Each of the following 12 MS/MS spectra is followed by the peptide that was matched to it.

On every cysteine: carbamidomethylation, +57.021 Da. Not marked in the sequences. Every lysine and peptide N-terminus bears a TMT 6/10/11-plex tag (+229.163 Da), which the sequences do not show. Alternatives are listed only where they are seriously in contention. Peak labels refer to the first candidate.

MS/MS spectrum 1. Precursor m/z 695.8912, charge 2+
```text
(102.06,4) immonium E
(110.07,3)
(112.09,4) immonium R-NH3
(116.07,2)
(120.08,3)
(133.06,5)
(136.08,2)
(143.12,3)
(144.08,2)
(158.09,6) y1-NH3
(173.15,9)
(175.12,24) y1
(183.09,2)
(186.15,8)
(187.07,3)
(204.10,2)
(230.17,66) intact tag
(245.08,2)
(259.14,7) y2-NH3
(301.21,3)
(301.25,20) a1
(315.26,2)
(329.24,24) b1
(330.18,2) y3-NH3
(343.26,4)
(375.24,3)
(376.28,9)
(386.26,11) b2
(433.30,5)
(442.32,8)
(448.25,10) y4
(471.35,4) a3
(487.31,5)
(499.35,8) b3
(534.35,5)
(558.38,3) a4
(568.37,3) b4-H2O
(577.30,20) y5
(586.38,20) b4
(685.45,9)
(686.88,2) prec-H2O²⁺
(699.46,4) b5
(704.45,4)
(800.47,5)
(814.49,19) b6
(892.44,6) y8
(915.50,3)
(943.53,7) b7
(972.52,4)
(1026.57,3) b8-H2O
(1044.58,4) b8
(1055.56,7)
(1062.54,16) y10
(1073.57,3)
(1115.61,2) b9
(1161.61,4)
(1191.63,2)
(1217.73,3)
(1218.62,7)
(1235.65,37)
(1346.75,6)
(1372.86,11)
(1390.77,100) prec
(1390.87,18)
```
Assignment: VGISLDETATR
Assignment confidence: 0.99
Next best: none found
Formula: C56[13C]4H104N15[15N]O21
Calculated monoisotopic mass: 1389.7666 Da
Protein: Glycine dehydrogenase (decarboxylating) (gcvP, Q0K5P3)
Residues: 434-444
Protein's organism: Cupriavidus necator
Order not fixed by the main ion series: none

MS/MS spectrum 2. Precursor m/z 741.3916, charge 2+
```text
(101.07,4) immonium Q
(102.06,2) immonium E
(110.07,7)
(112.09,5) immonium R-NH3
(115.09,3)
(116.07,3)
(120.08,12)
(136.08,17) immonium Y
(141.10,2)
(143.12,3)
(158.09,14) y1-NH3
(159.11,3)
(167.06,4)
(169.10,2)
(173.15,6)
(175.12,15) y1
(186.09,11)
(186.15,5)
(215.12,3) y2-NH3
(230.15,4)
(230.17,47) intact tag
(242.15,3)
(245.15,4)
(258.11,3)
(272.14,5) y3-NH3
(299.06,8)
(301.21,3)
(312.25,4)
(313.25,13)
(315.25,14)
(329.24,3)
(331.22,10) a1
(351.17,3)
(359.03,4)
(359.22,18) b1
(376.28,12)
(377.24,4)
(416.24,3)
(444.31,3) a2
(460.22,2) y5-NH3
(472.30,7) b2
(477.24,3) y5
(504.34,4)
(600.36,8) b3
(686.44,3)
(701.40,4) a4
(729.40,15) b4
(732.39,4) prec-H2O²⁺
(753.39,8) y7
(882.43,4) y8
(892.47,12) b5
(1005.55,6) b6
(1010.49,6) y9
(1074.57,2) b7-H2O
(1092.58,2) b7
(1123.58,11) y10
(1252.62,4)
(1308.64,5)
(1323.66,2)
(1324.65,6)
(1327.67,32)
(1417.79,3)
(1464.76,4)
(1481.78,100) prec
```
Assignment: ELQEYISTGGR
Assignment confidence: 0.99
Next best: none found
Formula: C61[13C]4H105N16[15N]O22
Calculated monoisotopic mass: 1480.7725 Da
Protein: Cyclic nucleotide-binding domain-containing protein (hoxI, Q79IN9)
Residues: 154-164
Protein's organism: Cupriavidus necator
Order not fixed by the main ion series: T8-G10

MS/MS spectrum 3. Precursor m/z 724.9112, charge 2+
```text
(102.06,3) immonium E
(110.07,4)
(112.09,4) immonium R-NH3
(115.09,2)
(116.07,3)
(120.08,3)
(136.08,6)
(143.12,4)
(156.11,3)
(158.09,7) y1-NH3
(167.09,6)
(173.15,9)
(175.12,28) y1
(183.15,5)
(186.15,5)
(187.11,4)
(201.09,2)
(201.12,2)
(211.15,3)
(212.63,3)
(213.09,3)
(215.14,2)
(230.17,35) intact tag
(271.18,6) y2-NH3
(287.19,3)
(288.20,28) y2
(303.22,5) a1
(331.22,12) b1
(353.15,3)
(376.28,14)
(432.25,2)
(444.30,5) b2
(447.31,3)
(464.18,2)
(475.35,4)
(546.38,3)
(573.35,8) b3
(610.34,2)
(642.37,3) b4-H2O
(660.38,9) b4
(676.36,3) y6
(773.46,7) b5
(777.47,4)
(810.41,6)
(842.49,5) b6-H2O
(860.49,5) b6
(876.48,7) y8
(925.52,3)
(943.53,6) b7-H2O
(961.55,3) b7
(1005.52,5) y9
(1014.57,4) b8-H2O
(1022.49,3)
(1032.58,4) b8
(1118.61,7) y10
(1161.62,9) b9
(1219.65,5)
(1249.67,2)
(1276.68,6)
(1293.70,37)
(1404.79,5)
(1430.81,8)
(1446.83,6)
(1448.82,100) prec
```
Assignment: TLESLSTAELR
Assignment confidence: 0.99
Next best: none found
Formula: C59[13C]4H110N15[15N]O22
Calculated monoisotopic mass: 1447.8085 Da
Protein: Carbamoyl phosphate synthase large chain (carB2, Q0K8Y0)
Residues: 482-492
Protein's organism: Cupriavidus necator
Order not fixed by the main ion series: none

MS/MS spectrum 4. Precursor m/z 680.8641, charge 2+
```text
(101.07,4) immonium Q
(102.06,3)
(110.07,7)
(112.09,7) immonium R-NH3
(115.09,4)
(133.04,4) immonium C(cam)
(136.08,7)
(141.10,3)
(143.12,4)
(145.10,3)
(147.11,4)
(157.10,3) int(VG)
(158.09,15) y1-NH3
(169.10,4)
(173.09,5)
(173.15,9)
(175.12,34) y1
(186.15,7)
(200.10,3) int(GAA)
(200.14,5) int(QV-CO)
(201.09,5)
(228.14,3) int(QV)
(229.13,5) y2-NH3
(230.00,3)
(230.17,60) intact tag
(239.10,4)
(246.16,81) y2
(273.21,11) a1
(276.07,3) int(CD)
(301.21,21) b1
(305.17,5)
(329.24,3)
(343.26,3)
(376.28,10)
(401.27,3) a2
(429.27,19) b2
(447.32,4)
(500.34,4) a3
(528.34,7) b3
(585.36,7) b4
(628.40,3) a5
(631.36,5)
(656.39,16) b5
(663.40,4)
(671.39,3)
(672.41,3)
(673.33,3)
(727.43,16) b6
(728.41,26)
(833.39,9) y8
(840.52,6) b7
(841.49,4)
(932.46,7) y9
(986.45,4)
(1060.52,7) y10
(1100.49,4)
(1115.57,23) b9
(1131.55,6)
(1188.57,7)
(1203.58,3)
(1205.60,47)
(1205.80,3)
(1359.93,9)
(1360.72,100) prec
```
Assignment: AQVGAALCDAR
Assignment confidence: 0.99
Next best: none found
Formula: C53[13C]4H98N17[15N]O18S
Calculated monoisotopic mass: 1359.7132 Da
Protein: 2-Aminobenzoate-CoA ligase (abmG, Q0K8X5)
Residues: 139-149
Protein's organism: Cupriavidus necator
Order not fixed by the main ion series: C8-D9

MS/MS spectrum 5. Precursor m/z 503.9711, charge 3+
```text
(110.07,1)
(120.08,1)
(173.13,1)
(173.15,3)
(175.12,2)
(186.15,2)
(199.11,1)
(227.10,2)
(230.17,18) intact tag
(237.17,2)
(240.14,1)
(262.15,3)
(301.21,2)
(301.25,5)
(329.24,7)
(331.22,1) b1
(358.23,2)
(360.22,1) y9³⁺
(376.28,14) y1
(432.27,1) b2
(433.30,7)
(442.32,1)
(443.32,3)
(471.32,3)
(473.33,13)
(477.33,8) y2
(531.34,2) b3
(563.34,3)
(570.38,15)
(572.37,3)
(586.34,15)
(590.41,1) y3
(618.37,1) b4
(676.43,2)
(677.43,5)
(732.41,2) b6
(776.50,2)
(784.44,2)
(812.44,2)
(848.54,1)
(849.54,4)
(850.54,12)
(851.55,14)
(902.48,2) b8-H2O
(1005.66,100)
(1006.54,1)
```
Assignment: TTVSGGTSITK
Assignment confidence: 0.90
Next best: none found
Formula: C59[13C]8H118N14[15N]2O22
Calculated monoisotopic mass: 1508.8816 Da
Protein: UDP-3-O-acylglucosamine N-acyltransferase (lpxD, Q0KA26)
Residues: 296-306
Protein's organism: Cupriavidus necator
Order not fixed by the main ion series: T7-S8

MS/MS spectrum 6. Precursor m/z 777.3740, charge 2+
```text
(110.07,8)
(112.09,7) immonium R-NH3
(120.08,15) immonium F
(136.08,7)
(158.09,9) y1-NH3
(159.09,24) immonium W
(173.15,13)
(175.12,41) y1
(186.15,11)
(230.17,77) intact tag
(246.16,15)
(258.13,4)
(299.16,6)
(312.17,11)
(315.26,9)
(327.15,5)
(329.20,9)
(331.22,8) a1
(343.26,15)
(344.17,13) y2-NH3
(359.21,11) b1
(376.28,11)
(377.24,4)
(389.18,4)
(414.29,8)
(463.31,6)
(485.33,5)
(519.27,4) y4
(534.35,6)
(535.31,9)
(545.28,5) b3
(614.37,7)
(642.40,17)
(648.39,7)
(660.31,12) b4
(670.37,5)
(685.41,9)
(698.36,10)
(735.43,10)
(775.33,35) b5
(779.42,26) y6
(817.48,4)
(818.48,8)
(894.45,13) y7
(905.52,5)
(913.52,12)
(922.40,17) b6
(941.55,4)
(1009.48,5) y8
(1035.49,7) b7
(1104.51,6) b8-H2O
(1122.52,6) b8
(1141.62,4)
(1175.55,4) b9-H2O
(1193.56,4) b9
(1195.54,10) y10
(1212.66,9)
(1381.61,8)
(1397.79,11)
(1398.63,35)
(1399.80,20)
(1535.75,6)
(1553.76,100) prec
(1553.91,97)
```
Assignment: EGEDDFLSAWR
Assignment confidence: 0.99
Next best: none found
Formula: C66[13C]4H101N16[15N]O23
Calculated monoisotopic mass: 1552.7361 Da
Protein: Chaperone protein HtpG (htpG, Q0K8D7)
Residues: 183-193
Protein's organism: Cupriavidus necator
Order not fixed by the main ion series: G2-E3

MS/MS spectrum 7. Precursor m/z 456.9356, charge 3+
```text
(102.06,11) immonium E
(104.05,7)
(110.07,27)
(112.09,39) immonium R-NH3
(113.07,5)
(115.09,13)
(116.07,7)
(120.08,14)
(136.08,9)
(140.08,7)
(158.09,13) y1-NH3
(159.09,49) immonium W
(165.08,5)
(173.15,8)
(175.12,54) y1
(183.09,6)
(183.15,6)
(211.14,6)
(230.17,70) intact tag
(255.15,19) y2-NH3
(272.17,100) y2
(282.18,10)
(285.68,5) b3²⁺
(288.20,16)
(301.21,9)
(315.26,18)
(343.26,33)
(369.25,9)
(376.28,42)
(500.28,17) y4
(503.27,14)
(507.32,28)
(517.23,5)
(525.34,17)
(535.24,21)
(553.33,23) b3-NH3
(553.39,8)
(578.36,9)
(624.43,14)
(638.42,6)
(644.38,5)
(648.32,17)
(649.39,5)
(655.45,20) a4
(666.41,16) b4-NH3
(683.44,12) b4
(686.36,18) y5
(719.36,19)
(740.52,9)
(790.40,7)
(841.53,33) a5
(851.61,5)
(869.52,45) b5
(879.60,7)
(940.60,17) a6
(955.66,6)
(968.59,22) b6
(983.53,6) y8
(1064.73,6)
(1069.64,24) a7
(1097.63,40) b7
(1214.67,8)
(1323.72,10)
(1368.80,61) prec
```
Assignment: RPSLWVEPR
Assignment confidence: 0.99
Next best: none found
Formula: C60[13C]4H102N17[15N]O15
Calculated monoisotopic mass: 1367.7877 Da
Protein: Glucan biosynthesis protein D (H16_B1721, Q0K0G8)
Residues: 359-367
Protein's organism: Cupriavidus necator
Order not fixed by the main ion series: P2-S3

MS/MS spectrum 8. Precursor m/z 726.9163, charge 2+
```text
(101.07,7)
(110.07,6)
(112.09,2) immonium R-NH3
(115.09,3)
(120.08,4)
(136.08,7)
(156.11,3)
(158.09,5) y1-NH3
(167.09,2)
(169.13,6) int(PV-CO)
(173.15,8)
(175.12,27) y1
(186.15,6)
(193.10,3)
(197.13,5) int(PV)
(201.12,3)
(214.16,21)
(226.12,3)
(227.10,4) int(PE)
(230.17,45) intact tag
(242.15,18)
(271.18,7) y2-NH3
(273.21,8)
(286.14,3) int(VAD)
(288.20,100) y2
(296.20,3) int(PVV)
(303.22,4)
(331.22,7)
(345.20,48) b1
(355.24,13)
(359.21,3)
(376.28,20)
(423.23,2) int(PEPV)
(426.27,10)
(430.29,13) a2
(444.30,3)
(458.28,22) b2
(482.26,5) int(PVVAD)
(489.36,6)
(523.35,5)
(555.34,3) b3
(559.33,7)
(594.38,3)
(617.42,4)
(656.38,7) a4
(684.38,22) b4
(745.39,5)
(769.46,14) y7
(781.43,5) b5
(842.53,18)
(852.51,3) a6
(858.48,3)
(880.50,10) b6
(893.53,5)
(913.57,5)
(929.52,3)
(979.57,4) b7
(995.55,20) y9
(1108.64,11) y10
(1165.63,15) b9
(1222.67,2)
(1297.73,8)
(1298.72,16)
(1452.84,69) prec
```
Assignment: DLPEPVVADLR
Assignment confidence: 0.99
Next best: none found
Formula: C62[13C]4H110N15[15N]O20
Calculated monoisotopic mass: 1451.8187 Da
Protein: Proline--tRNA ligase (proS, Q0K6Q0)
Residues: 379-389
Protein's organism: Cupriavidus necator
Order not fixed by the main ion series: A8-D9

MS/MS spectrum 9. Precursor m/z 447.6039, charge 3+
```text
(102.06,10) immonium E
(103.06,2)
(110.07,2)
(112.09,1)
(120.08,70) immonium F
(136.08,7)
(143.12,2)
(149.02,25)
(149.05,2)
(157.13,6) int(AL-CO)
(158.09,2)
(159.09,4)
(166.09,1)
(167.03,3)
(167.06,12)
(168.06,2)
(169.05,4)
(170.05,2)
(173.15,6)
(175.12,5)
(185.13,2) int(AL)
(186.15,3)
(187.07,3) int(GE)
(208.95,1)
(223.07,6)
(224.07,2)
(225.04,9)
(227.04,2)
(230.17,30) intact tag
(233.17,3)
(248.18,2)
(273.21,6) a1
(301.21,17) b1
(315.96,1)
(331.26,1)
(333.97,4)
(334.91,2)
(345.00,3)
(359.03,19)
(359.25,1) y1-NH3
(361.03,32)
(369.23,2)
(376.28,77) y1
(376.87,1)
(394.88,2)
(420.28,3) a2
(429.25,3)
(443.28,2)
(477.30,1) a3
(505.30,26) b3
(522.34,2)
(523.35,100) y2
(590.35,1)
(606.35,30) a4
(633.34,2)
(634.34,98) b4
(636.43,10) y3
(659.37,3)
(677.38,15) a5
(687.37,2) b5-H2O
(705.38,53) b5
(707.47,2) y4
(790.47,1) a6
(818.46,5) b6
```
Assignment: AFGEALFK
Assignment confidence: 0.99
Next best: none found
Formula: C59[13C]8H103N11[15N]2O15
Calculated monoisotopic mass: 1339.7906 Da
Protein: Carbamoyl phosphate synthase large chain (carB2, Q0K8Y0)
Residues: 931-938
Protein's organism: Cupriavidus necator
Order not fixed by the main ion series: F2-G3

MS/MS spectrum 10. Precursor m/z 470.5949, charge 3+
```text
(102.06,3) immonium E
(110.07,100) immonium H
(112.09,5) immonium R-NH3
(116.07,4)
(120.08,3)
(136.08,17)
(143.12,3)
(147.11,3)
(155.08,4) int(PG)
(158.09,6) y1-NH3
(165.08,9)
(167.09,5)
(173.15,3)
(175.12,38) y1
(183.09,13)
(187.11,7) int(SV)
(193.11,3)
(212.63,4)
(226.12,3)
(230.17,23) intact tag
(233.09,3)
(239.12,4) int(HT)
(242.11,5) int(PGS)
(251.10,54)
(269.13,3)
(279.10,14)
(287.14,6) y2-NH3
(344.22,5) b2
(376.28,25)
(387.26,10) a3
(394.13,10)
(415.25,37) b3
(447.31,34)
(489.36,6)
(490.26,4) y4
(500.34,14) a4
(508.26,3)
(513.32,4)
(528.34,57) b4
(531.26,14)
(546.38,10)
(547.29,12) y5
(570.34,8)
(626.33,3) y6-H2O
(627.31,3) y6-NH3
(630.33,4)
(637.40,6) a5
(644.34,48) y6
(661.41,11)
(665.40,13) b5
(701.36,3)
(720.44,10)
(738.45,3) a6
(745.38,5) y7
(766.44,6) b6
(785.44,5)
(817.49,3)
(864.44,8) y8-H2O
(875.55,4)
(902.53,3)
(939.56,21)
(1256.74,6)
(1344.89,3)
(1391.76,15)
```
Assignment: GGALHTPGSVER
Assignment confidence: 0.99
Next best: none found
Formula: C57[13C]4H101N18[15N]O19
Calculated monoisotopic mass: 1408.7626 Da
Protein: Elongation factor G (H16_B1911, Q0JZY1)
Residues: 32-43
Protein's organism: Cupriavidus necator
Order not fixed by the main ion series: G1-G2, S9-E11

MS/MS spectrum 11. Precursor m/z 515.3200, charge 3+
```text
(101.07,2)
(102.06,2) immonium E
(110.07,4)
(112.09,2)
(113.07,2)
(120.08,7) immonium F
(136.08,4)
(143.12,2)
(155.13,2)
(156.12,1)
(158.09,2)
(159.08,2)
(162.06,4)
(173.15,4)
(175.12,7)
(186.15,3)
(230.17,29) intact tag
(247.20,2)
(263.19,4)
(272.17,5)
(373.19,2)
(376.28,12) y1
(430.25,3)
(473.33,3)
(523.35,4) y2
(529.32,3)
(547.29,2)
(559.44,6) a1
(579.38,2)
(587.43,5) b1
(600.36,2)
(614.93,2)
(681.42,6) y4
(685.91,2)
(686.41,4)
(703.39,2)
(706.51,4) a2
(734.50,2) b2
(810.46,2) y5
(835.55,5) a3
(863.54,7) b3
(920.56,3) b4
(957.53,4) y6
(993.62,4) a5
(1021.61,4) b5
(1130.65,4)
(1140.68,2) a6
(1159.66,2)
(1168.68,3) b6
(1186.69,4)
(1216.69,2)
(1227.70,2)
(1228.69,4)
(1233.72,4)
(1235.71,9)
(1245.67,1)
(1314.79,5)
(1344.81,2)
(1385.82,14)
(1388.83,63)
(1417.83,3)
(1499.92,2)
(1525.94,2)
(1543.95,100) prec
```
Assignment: KFEGTFK
Assignment confidence: 0.99
Next best: none found
Formula: C65[13C]12H121N12[15N]3O17
Calculated monoisotopic mass: 1542.9378 Da
Protein: Small ribosomal subunit protein uS4 (rpsD, Q0K644)
Residues: 178-184
Protein's organism: Cupriavidus necator
Order not fixed by the main ion series: none

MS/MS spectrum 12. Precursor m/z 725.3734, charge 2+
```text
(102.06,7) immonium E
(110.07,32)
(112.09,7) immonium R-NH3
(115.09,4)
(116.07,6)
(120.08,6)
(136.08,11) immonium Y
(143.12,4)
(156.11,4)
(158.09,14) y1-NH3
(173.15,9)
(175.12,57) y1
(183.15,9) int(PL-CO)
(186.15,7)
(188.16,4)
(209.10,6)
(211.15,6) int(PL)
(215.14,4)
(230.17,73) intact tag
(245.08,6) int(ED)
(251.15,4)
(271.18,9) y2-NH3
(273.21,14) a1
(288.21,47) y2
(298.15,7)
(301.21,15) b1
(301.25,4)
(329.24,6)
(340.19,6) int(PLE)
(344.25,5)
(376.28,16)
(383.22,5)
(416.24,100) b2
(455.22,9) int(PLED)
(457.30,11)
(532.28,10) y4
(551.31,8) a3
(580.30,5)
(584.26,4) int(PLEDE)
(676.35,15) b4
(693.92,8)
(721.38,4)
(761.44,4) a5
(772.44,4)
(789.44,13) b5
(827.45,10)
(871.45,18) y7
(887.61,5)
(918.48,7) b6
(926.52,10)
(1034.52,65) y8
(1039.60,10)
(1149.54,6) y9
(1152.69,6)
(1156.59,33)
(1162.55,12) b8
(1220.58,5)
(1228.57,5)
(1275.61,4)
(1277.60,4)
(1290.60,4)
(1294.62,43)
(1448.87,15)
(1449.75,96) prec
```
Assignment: ADYPLEDELR
Assignment confidence: 0.99
Next best: none found
Formula: C61[13C]4H101N14[15N]O22
Calculated monoisotopic mass: 1448.7350 Da
Protein: Periplasmic serine protease (ClpP class) (H16_A2575, Q0K8L3)
Residues: 44-53
Protein's organism: Cupriavidus necator
Order not fixed by the main ion series: D7-E8

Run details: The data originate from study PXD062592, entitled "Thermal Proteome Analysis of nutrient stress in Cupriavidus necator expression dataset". Species: Cupriavidus necator H16. The study examines how Cupriavidus necator H16 responds to nitrogen limitation, which induces PHA bioplastic production. Cells were grown 48 h in minimal gluconate medium with full or limited ammonium. They were compared by expression proteomics and by TMT-labelled thermal proteome profiling of intact cells across a heat gradient. Digestion was done with trypsin. Acquisition instrument: Q Exactive. Where isotope peaks gave a fragment's charge, it was converted to its singly charged m/z.